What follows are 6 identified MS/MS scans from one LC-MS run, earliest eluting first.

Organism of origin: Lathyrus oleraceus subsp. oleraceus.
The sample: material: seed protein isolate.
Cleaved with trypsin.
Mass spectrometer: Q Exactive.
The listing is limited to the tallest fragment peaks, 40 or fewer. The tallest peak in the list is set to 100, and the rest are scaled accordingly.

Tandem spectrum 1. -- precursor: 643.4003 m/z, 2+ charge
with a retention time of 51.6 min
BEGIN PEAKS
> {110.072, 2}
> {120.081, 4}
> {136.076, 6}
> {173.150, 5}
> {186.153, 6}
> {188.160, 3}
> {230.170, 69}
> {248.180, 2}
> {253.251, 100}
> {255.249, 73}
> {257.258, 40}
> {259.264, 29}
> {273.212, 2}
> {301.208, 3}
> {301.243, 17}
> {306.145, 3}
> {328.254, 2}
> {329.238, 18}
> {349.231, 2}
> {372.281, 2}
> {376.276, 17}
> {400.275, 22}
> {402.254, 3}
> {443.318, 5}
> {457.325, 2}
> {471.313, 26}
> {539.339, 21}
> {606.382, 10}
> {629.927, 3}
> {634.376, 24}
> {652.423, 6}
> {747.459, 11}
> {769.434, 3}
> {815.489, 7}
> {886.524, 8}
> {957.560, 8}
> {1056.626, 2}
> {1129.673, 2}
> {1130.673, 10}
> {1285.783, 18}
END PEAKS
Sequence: (+229.16)-VAAYIYK(+229.16), firm
Bond coverage: 6 of 6 | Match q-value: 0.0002 | Order taken from the database: none
Interpreted peaks: 136.076 -> Imm-Y; 230.170 -> tag ion; 301.243 -> a1; 306.145 -> int. AAY; 329.238 -> b1; 372.281 -> a2; 376.276 -> y1; 400.275 -> b2; 443.318 -> a3; 471.313 -> b3; 539.339 -> y2; 606.382 -> a4; 634.376 -> b4; 652.423 -> y3; 747.459 -> b5; 815.489 -> y4; 886.524 -> y5; 957.560 -> y6; 1285.783 -> prec

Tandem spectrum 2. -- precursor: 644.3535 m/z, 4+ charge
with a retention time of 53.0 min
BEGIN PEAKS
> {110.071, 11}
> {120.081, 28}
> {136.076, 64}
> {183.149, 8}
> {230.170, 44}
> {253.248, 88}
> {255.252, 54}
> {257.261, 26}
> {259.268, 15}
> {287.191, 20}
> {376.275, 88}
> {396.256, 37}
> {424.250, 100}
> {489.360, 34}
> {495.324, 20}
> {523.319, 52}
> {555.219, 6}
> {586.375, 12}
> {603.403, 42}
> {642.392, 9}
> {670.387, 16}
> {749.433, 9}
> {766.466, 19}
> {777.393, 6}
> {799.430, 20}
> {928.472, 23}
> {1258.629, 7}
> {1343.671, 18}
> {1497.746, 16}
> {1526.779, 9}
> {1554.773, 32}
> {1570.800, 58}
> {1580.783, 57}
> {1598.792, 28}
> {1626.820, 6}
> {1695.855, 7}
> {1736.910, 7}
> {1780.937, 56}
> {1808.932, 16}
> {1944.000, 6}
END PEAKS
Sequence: (+229.16)-GHVFEEMQRPGTPLYNIK(+229.16), firm
Bond coverage: 14 of 17 | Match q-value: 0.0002 | Order taken from the database: M7-R9, P10-G11
Interpreted peaks: 110.071 -> Imm-H; 120.081 -> Imm-F; 136.076 -> Imm-Y; 230.170 -> tag ion; 287.191 -> b1; 376.275 -> y1; 396.256 -> a2; 424.250 -> b2; 489.360 -> y2; 495.324 -> a3; 523.319 -> b3; 586.375 -> y3-17; 603.403 -> y3; 642.392 -> a4; 670.387 -> b4; 749.433 -> y4-17; 766.466 -> y4; 799.430 -> b5; 928.472 -> b6; 1343.671 -> b9; 1497.746 -> b11; 1570.800 -> a12; 1580.783 -> b12-18; 1598.792 -> b12; 1695.855 -> b13; 1780.937 -> a14; 1808.932 -> b14

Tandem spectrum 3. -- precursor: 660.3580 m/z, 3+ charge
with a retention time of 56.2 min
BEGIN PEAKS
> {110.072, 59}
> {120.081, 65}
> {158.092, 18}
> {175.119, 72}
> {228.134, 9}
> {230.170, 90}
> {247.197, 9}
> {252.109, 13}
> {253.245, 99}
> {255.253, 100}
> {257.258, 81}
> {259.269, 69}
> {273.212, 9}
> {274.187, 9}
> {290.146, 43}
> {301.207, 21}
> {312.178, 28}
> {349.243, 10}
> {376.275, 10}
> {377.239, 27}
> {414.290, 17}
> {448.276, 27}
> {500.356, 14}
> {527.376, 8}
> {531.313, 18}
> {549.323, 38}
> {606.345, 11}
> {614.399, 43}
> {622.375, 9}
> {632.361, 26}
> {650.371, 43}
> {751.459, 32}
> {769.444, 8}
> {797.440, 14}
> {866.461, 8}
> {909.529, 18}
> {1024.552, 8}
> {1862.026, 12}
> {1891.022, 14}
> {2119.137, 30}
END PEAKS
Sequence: (+229.16)-FATTFSADGTHNLIVR, firm
Bond coverage: 12 of 15 | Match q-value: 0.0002 | Order taken from the database: S6-A7, G9-T10
Interpreted peaks: 110.072 -> Imm-H; 120.081 -> Imm-F; 158.092 -> y1-17; 175.119 -> y1; 228.134 -> int. NL; 230.170 -> tag ion; 252.109 -> int. HN; 274.187 -> y2; 349.243 -> a1; 377.239 -> b1; 448.276 -> b2; 500.356 -> y4; 531.313 -> b3-18; 549.323 -> b3; 614.399 -> y5; 622.375 -> a4; 632.361 -> b4-18; 650.371 -> b4; 751.459 -> y6; 769.444 -> a5; 797.440 -> b5; 866.461 -> b6-18; 909.529 -> y8; 1024.552 -> y9

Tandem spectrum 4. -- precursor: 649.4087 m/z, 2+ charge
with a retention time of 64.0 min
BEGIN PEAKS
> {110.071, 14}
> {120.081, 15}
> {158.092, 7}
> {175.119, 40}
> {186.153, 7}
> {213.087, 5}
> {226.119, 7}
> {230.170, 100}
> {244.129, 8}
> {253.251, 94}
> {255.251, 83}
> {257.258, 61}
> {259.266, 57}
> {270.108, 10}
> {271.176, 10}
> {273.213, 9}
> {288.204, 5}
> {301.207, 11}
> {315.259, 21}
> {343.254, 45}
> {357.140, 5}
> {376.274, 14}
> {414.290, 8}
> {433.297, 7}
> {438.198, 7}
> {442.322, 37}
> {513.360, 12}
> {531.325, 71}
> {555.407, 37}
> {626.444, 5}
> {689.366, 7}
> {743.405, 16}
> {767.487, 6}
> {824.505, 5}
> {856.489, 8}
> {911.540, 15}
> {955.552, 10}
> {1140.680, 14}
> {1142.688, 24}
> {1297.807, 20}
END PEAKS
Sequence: (+229.16)-LVLPDGSVLR, firm
Bond coverage: 8 of 9 | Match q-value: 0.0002 | Order taken from the database: P4-D5
Interpreted peaks: 158.092 -> y1-17; 175.119 -> y1; 226.119 -> int. GSV-18; 230.170 -> tag ion; 244.129 -> int. GSV; 270.108 -> int. PDG; 271.176 -> y2-17; 288.204 -> y2; 315.259 -> a1; 343.254 -> b1; 357.140 -> int. PDGS; 442.322 -> b2; 531.325 -> y5; 555.407 -> b3; 743.405 -> y7; 767.487 -> b5; 824.505 -> b6; 856.489 -> y8; 911.540 -> b7; 955.552 -> y9; 1297.807 -> prec

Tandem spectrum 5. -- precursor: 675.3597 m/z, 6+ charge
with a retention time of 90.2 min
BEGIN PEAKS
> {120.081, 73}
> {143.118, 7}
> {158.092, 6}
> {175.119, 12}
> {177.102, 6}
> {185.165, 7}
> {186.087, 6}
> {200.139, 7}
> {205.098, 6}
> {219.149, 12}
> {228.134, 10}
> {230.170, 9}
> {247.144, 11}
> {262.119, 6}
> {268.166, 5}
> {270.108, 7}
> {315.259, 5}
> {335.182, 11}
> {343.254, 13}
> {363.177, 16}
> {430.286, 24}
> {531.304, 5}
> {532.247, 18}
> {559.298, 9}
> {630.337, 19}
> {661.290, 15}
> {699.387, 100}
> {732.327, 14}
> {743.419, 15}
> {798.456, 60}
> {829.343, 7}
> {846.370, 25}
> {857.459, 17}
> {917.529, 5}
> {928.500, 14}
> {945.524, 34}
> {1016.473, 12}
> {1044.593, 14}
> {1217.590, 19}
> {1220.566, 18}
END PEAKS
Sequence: (+229.16)-LSPGDVFVIPAGHPVAINASSDLNLIGFGINAENNER, good
Bond coverage: 13 of 36 | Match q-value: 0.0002 | Order taken from the database: P3-D5, I9-I26, G27-F28, G29-I30, N34-E36
Interpreted peaks: 120.081 -> Imm-F; 158.092 -> y1-17; 175.119 -> y1; 177.102 -> int. GF-28; 186.087 -> int. NA; 200.139 -> int. IN-28; 205.098 -> int. GF; 219.149 -> int. VF-28; 228.134 -> int. IN; 230.170 -> tag ion; 247.144 -> int. VF; 262.119 -> int. GFG; 268.166 -> int. PVA; 270.108 -> int. PGD; 315.259 -> a1; 343.254 -> b1; 363.177 -> int. PAGH; 430.286 -> b2; 532.247 -> y4; 559.298 -> int. PAGHPV; 661.290 -> y5; 699.387 -> b5; 732.327 -> y6; 798.456 -> b6; 829.343 -> y7-17; 846.370 -> y7; 917.529 -> a7; 945.524 -> b7; 1016.473 -> y9; 1044.593 -> b8; 1220.566 -> y11

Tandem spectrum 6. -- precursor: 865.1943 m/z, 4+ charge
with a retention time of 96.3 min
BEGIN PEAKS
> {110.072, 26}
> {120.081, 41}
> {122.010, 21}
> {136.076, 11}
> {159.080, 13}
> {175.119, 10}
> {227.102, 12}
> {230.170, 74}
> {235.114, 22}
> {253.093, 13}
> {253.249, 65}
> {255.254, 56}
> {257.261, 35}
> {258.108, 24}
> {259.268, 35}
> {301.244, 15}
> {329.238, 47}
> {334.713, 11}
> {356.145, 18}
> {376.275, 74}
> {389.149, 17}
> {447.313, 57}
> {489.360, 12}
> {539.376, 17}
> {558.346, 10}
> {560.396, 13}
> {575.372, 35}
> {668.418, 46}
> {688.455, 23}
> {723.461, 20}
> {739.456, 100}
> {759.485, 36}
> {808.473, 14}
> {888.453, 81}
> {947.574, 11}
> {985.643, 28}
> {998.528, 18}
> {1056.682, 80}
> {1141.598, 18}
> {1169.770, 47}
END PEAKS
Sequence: [+229.1629]-VPLEAC[+45.9877]LASFSSPEEIHDFYSTALQAK[+229.1629], good
Interpreted peaks: 110.072 -> Imm-H; 120.081 -> Imm-F; 136.076 -> Imm-Y; 227.102 -> int. PE; 230.170 -> tag ion; 253.093 -> int. HD; 301.244 -> a1; 329.238 -> b1; 356.145 -> int. PEE; 376.275 -> y1; 447.313 -> y2; 539.376 -> b3; 558.346 -> y3-17; 575.372 -> y3; 668.418 -> b4; 688.455 -> y4; 739.456 -> b5; 888.453 -> b6; 947.574 -> y7; 1141.598 -> b9-18